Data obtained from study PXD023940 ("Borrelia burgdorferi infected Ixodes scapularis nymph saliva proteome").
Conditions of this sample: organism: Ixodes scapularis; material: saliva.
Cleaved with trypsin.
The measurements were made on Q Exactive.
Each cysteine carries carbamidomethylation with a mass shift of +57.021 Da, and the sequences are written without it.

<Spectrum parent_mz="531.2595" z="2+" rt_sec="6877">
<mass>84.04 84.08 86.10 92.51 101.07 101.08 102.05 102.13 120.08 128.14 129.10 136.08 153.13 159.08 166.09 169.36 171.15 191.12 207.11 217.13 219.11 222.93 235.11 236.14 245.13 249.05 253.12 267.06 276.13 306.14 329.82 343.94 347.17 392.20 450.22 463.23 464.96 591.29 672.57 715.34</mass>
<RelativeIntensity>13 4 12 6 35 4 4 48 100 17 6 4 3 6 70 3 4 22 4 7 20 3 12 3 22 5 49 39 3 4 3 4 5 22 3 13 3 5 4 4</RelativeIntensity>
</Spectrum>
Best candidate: AFQPFFASF
Certainty: very high
Modifications: none; Chemical formula: C55H68N10O12; Calculated mass: 1060.5018 Da; Bonds covered: 5 of 8; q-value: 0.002; Stretches of unproven order: A1-F2, P4-F5, F6-A7
Peak identities: 166.09 [y1] | 253.12 [y2] | 715.34 [y6] | 219.11 [b2] | 347.17 [b3] | 591.29 [b5] | 235.11 [y2-H2O] | 306.14 [y3-H2O] | 191.12 [a2] | 159.08 [AS internal] | 217.13 [PF-CO internal] | 245.13 [PF internal] | 276.13 [FQ internal] | 392.20 [PFF internal] | 463.23 [PFFA internal] | 84.04 [immonium Q-NH3] | 101.07 [immonium Q] | 120.08 [immonium F]